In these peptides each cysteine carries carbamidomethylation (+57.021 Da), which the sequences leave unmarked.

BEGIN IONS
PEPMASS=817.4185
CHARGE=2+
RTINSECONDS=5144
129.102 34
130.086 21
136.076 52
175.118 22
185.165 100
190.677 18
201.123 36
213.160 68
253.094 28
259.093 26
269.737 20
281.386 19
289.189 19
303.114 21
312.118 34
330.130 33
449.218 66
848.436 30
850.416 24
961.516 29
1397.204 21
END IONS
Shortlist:
1) IVEEAMITANICAAK (high, 90%)
Elemental formula: C69H120N18O23S2
Calculated monoisotopic mass: 1632.8215 Da
Mass error: +0.6 ppm
Share of listed intensity explained: 72%
Bonds covered: 5 of 14
Taxon: Proteus mirabilis
Residues whose order the peaks leave open: I1-V2, E3-M6, T8-I11, A13-K15
Explained peaks:
289.189 → y3 +AAK
449.218 → y4 +C
848.436 → y8
961.516 → y9 +I
213.160 → b2 +IV
129.102 → y1-H2O
130.086 → y1-NH3
201.123 → y2-NH3
185.165 → a2
259.093 → EE internal
303.114 → CAA internal
312.118 → EEA-H2O internal
330.130 → EEA internal

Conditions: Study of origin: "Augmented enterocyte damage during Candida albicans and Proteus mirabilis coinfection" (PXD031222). The study's record names Candida albicans and Proteus mirabilis HI4320. Sample details: strain: HI4320; medium: KBM cell culture medium; treatment: none (unconditioned medium); time: 5 h. Digestion: trypsin. Spectrometer: Q Exactive HF.